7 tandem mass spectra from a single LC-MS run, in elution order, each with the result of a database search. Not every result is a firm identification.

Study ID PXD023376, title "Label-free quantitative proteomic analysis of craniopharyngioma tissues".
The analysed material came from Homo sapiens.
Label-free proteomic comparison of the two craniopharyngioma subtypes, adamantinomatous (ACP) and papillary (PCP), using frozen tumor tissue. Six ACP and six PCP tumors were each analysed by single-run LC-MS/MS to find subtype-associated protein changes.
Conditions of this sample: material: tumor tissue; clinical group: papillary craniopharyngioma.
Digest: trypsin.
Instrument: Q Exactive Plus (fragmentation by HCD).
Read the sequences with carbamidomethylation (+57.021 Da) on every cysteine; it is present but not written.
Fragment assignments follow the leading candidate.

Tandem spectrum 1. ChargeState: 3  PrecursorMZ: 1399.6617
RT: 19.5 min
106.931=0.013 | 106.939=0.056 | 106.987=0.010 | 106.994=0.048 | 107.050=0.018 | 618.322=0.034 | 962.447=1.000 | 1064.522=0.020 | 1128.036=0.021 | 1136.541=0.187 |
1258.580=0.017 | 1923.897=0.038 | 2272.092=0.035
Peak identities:
1923.90	y16
962.45	y16^2
2272.09	b21
1136.54	b21^2
1128.04	b21-NH3^2
Ranking:
1. NVTVQVAGETYSLHVGCDLIDSFALDEPFYEHLQAEK isolated at M+2 - long shot
2. CLGIPARIVTNYFSAHDNDANLQM(ox)DIFLEEDGNVNSK - long shot
3. N(deam)VTVQVAGETYSLHVGCDLIDSFALDEPFYEHLQAEK isolated at M+1 - long shot
4. NVTVQVAGETYSLHVGCDLIDSFALDEPFYEHLQ(deam)AEK isolated at M+1 - long shot

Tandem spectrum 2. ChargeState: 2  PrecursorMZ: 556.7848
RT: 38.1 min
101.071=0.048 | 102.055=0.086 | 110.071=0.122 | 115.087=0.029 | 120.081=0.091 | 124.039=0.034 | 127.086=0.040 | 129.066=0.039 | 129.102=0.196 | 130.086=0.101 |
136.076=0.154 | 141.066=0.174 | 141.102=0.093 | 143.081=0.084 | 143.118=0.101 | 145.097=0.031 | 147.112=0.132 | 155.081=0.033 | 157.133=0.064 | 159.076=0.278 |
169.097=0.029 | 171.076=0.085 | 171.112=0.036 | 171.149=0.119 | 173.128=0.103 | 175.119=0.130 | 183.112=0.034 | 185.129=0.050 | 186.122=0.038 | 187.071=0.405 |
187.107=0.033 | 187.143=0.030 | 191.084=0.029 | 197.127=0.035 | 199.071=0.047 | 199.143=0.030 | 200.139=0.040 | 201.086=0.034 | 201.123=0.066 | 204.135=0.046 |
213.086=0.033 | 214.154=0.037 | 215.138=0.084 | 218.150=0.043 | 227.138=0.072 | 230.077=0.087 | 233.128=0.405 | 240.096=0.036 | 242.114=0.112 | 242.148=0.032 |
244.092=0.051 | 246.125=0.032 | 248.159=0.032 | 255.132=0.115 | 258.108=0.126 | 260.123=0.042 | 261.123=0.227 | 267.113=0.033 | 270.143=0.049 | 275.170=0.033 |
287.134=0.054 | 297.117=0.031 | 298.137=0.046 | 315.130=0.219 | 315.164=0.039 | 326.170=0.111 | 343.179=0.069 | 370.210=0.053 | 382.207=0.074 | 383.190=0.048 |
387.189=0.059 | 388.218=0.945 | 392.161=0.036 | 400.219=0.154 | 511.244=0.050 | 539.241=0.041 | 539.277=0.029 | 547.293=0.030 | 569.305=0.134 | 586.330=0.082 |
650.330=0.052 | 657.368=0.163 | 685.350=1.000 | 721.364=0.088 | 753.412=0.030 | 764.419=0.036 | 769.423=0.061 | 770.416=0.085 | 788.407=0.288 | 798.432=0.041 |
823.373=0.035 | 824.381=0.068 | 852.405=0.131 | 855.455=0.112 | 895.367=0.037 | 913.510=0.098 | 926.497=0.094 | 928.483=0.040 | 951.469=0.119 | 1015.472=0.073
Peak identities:
248.16	y2
685.35	y7
343.18	y7^2
798.43	y8
855.46	y9
926.50	y10
187.07	b2
258.11	b3
315.13	b4
102.06	y1-H2O
539.28	y6-NH3
270.14	y6-NH3^2
240.10	b3-H2O
297.12	b4-H2O
539.24	b6-H2O
159.08	a2
287.13	a4
242.15	internal AGL
Ranking:
1. GEAGLEGPPGKT - toss-up

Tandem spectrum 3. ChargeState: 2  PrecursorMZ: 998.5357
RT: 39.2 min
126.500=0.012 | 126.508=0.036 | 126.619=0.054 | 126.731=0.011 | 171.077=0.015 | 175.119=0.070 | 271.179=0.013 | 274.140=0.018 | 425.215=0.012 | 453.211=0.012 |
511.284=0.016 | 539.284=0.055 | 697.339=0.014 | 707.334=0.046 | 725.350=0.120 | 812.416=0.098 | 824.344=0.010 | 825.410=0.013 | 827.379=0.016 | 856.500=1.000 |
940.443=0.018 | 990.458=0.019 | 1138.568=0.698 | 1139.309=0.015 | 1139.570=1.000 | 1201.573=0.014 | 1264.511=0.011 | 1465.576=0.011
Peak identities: none made
Ranking: no peptide assigned

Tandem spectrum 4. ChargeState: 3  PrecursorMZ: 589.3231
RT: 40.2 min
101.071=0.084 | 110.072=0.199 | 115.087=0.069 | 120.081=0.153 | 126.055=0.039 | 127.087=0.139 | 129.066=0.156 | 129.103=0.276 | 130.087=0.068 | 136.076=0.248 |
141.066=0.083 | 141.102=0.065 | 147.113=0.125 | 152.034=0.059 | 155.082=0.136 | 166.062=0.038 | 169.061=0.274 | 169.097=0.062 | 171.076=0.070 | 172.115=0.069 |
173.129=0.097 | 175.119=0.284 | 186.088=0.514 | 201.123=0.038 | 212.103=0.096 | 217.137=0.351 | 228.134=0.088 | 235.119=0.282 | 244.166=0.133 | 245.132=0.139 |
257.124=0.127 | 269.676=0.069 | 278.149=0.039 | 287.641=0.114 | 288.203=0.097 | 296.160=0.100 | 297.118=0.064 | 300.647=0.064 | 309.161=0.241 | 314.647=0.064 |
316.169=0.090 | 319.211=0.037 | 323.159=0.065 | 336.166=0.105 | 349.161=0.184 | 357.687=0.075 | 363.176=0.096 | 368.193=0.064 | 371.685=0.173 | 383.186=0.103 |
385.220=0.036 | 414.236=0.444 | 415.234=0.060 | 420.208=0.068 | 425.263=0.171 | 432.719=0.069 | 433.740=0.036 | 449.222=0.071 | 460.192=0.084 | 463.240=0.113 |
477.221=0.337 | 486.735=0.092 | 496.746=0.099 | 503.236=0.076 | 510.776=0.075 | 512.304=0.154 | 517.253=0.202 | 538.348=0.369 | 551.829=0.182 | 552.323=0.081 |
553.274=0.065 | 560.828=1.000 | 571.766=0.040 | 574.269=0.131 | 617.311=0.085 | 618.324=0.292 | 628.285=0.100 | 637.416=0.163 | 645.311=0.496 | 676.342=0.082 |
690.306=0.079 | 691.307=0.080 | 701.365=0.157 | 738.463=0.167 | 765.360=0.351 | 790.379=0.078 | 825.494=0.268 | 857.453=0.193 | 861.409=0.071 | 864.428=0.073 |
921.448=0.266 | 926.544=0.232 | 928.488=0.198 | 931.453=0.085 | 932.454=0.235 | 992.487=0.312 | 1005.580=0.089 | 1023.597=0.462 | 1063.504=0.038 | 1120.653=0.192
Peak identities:
175.12	y1
288.20	y2
425.26	y3
538.35	y4
269.68	y4^2
637.42	y5
319.21	y5^2
738.46	y6
825.49	y7
110.07	immonium H
Ranking:
1. VPHNPAPPMSTVIHIR - very likely
Modified residues: none; Formula: C79H128N24O20S; Cleavages seen: 7 of 15

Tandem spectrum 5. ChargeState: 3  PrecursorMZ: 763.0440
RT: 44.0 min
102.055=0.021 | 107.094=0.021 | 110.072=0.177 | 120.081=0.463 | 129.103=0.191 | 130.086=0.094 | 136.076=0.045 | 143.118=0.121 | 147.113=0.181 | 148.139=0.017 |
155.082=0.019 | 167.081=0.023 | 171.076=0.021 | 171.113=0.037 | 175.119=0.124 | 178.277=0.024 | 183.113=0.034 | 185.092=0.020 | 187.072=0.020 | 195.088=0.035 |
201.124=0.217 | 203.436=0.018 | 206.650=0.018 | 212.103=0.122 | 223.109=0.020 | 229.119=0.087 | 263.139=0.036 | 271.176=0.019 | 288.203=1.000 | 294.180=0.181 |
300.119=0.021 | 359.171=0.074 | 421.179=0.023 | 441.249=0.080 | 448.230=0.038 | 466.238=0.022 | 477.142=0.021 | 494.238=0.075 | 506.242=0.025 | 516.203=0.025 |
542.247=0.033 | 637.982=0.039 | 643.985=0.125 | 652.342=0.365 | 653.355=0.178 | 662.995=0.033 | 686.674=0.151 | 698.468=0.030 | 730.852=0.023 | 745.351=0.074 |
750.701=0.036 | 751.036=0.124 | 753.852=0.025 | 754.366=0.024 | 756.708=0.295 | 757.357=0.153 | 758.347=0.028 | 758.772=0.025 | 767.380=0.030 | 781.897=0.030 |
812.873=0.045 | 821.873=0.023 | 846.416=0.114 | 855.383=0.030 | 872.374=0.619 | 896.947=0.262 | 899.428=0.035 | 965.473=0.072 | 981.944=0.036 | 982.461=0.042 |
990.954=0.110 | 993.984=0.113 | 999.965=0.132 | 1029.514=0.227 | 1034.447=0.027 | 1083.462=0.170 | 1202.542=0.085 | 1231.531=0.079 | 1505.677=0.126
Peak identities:
175.12	y1
288.20	y2
781.90	y13^2
846.42	y14^2
896.95	y15^2
993.98	y17^2
663.00	y17^3
1029.51	y18^2
686.67	y18^3
229.12	b2
494.24	b5
965.47	b9
999.97	b18^2
271.18	y2-NH3
990.95	b18-H2O^2
102.06	a1
201.12	a2
466.24	a5
756.71	p-H2O^3
110.07	immonium H
Ranking:
1. EVAGHTEQLQMSRSEVTDLR isolated at M+1 - very likely
Modified residues: none; Formula: C93H156N30O35S; Cleavages seen: 8 of 19

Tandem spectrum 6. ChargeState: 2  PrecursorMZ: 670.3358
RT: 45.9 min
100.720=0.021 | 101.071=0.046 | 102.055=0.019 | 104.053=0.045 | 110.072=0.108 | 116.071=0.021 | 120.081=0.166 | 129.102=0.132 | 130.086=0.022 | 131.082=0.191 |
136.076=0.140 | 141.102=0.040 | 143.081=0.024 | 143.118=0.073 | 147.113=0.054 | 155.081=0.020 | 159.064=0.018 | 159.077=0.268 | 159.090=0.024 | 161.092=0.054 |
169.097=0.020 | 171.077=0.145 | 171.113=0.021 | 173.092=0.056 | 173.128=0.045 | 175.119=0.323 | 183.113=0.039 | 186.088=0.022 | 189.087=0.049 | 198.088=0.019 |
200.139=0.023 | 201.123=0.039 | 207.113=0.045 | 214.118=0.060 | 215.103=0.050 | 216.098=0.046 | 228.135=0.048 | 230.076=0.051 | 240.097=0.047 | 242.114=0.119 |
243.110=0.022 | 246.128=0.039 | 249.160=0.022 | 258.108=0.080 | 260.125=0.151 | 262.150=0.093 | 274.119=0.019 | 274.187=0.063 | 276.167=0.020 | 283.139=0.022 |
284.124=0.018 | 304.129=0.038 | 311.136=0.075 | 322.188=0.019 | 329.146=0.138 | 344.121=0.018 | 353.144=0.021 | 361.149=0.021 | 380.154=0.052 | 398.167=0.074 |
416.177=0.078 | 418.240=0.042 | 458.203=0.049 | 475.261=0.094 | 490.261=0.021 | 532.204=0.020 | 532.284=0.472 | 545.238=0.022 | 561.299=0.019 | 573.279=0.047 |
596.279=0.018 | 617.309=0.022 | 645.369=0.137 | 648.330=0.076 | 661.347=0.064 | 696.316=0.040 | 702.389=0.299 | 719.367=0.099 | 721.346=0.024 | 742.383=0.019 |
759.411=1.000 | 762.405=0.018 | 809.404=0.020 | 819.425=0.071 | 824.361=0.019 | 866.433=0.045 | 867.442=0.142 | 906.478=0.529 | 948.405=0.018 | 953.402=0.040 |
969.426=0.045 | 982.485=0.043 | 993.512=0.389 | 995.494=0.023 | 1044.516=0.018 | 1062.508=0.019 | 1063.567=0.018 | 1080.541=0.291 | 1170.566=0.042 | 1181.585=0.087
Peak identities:
175.12	y1
274.19	y2
418.24	y4
475.26	y5
532.28	y6
645.37	y7
702.39	y8
759.41	y9
906.48	y10
993.51	y11
1080.54	y12
1181.59	y13
159.08	b2
260.13	b3
742.38	y9-NH3
242.11	b3-H2O
329.15	b4-H2O
416.18	b5-H2O
131.08	a2
143.12	internal GL-CO
155.08	internal AT-H2O
161.09	internal TS-CO
171.08	internal TS-H2O
171.11	internal GL
173.09	internal AT
189.09	internal TS
228.14	internal GGL
120.08	immonium F
Ranking:
1. SATSSFGGLGGGSVR - near certain
Modified residues: none; Formula: C55H90N18O21; Cleavages seen: 12 of 14

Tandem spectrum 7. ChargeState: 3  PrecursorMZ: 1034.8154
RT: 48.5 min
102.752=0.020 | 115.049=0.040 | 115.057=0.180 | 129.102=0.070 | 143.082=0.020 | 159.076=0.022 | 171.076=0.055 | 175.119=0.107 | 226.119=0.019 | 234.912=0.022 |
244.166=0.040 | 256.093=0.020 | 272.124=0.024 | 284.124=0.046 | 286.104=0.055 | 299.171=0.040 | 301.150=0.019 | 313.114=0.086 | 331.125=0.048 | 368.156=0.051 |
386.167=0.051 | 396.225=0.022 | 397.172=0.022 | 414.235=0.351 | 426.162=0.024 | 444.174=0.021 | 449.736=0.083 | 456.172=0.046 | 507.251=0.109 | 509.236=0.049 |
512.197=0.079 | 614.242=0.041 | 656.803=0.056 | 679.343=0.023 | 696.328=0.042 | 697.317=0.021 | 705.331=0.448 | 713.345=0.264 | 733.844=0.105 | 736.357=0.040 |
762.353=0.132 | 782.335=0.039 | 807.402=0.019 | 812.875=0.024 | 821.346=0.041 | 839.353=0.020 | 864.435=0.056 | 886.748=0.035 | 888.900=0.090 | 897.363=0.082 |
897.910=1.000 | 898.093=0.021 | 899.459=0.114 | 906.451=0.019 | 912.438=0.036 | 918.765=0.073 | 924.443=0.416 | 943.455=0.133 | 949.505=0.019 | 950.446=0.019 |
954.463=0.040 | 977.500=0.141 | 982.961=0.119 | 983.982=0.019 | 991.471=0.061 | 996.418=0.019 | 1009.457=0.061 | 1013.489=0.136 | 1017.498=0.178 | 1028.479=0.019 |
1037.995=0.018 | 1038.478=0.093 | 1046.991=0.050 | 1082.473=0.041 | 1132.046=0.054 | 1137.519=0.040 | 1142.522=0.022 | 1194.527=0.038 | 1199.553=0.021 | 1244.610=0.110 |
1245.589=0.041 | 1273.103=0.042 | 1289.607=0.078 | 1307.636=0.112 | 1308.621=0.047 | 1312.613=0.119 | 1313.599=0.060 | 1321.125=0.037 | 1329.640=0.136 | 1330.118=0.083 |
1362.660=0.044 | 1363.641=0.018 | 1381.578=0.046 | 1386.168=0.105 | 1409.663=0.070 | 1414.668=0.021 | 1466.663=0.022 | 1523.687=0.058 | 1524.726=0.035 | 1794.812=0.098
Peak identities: none made
Ranking: no reliable match